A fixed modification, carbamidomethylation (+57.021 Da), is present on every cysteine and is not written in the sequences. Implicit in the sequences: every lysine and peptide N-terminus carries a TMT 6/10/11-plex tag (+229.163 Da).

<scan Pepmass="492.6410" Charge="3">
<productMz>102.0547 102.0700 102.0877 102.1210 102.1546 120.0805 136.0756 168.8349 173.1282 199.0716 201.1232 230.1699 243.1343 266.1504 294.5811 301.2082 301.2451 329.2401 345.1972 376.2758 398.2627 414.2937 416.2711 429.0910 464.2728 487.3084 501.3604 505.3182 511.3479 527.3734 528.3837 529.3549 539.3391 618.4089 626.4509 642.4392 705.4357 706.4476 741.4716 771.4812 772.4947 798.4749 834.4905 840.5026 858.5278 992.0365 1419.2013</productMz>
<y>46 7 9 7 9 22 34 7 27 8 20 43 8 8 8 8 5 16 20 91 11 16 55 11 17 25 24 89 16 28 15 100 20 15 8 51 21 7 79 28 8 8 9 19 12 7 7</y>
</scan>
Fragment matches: {"imm(E)": 102.0547, "internal SI-CO": 173.1282, "internal SI": 201.1232, "cleaved tag": 230.1699, "internal LE": 243.1343, "a1": 301.2451, "b1": 329.2401, "y1": 376.2758, "b2-H2O": 398.2627, "b2": 416.2711, "y2-H2O": 487.3084, "a3": 501.3604, "y2": 505.3182, "b3-H2O": 511.3479, "b3": 529.3549, "y3": 618.4089, "b4": 642.4392, "y4": 705.4357, "b5": 771.4812, "b6-H2O": 840.5026}
Candidates:
- VSILESLEK: 99%
Modified residues: only the fixed ones
Calculated monoisotopic mass: 1474.9012 Da
Precursor error: -0.0 ppm
Share of listed intensity explained: 64%
Organism: Rattus norvegicus
Precursor neutral mass: 1474.901 Da

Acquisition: Organism of origin: Rattus norvegicus. Conditions of this sample: strain: INS-1E; material: cell lysate; medium: Krebs-Ringer bicarbonate HEPES buffer; multiplexed conditions: high glucose 16.7 mM and low glucose 2.5 mM at 5, 30 and 60 min. Protease for the digest: trypsin. MS/MS acquired on LTQ Orbitrap Elite.